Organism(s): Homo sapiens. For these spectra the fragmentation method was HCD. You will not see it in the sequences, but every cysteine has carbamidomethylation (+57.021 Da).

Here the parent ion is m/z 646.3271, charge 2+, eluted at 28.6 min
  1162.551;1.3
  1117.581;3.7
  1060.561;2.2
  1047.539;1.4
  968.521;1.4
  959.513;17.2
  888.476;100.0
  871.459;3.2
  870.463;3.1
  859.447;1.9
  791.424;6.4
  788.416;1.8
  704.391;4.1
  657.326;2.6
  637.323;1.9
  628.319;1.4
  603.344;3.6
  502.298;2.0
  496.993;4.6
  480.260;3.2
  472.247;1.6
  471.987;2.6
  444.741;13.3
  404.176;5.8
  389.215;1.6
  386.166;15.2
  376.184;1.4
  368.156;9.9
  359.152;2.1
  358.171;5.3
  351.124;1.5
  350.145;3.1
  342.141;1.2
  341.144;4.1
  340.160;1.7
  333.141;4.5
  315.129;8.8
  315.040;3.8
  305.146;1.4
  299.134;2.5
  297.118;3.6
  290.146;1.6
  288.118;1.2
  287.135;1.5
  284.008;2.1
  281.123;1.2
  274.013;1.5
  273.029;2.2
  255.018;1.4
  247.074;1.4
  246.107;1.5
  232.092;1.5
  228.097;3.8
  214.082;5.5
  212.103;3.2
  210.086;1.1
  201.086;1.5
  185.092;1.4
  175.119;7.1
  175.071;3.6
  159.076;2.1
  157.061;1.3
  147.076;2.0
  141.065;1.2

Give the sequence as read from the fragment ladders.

The 2+ precursor at m/z 646.3271 corresponds to a neutral mass of 1290.640 Da.

y ions, from the C-terminus, starting at water plus a proton (19.018):
y1 175.119: +156.101 = R
y2 290.146: +115.027 = D
y3 389.215: +99.069 = V
y4 502.298: +113.083 = L/I
y5 603.344: +101.046 = T
y6 704.391: +101.047 = T
y7 791.424: +87.033 = S
y8 888.476: +97.052 = P
y9 959.513: +71.037 = A
y10 1060.561: +101.048 = T
y11 1117.581: +57.020 = G
Spacing between the final y ion and MH+: 174.07 = perhaps S + S

b series from the N-terminal end, starting value H+ (1.007):
b2 175.071: +174.064 = perhaps S + S
b3 232.092: +57.021 = G
b4 333.141: +101.049 = T
b5 404.176: +71.035 = A

Sequence with mass gaps: [gap 174.064]GTAPSTTLVDR. Leu and Ile weigh the same, so both are written L.

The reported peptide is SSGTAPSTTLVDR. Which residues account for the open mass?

SS accounts for the 174.064 gap (calc. 174.064).
Calculated mass 1290.642 Da; observed 1290.640 Da.

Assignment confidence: high
Fragment assignments:
ion	m/z
internal-GT-H2O	141.065
a2	147.076
b2-H2O	157.061
internal-GT	159.076
b2	175.071
y1	175.119
internal-PS	185.092
b3-H2O	214.082
internal-SGT-H2O	228.097
b3	232.092
internal-SGT	246.107
y2	290.146
a4	305.146
b4-H2O	315.129
b4	333.141
a5	376.184
b5-H2O	386.166
y3	389.215
b5	404.176
y8++	444.741
y9++	480.260
y4	502.298
y5	603.344
p-H2O++	637.323
y6	704.391
y7	791.424
y8-H2O	870.463
y8-H2O isotope	871.459
y8	888.476
y9	959.513
y10	1060.561
y11	1117.581